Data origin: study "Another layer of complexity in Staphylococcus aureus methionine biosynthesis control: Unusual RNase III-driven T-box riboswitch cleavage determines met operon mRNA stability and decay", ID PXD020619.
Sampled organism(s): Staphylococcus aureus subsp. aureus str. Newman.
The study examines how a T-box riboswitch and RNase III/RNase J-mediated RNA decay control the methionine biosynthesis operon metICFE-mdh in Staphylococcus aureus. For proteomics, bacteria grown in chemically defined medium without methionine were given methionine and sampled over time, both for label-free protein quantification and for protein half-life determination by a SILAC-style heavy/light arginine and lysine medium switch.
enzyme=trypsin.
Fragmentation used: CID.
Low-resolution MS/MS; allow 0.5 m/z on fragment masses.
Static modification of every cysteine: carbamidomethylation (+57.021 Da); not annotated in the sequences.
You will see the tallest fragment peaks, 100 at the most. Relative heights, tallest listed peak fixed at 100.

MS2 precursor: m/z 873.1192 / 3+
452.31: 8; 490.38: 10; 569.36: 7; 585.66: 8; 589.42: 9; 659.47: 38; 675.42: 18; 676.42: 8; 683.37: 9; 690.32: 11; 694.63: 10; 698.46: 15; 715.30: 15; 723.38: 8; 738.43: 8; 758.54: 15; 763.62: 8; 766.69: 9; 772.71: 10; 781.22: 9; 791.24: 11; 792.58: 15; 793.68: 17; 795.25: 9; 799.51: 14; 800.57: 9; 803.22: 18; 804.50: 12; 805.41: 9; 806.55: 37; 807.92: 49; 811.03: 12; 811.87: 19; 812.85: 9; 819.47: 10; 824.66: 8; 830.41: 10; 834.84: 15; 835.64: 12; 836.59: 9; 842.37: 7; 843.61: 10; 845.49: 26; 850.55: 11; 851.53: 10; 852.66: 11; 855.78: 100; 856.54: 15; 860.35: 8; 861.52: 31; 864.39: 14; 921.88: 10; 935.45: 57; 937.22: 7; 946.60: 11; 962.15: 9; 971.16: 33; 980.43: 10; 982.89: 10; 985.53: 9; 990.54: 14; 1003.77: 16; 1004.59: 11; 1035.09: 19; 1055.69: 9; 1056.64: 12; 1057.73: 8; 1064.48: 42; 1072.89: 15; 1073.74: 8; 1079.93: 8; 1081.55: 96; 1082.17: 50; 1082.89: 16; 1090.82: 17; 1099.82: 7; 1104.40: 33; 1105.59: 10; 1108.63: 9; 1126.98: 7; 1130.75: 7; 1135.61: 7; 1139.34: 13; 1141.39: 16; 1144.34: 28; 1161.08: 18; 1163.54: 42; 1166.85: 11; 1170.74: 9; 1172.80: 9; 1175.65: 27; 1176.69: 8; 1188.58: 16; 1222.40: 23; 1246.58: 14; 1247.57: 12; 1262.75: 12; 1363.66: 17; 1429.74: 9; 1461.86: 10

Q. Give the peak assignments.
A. 659.47 (y6+) | 758.54 (y7+ +V) | 845.49 (y8+ +S) | 946.60 (y9+ +T) | 843.61 (y16++) | 772.71 (b14++) | 807.92 (b15++ +A) | 1144.34 (b22++) | 1172.80 (b23++ +G) | 1222.40 (b24++ +V) | 763.62 (b14-H2O++) | 971.16 (b19-H2O++) | 1163.54 (b23-H2O++) | 715.30 (y14++ or b13++) | 1188.58 (y12+ or b11+) | 1429.74 (y14+ or b13+)

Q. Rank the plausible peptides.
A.
* GFVVEVDGEKQQLNAGTSVWAAGVR (almost certain)

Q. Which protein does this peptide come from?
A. Type II NADH:quinone oxidoreductase (SAV0941, Q99VE0), residues 242 to 266.

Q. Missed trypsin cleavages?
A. 1: after K10.

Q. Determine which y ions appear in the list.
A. y6, y7, y8, y9 and y16.

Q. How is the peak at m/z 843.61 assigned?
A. What appears at m/z 843.61 is y16++, namely the last 16 residues (KQQLNAGTSVWAAGVR), charge 2+.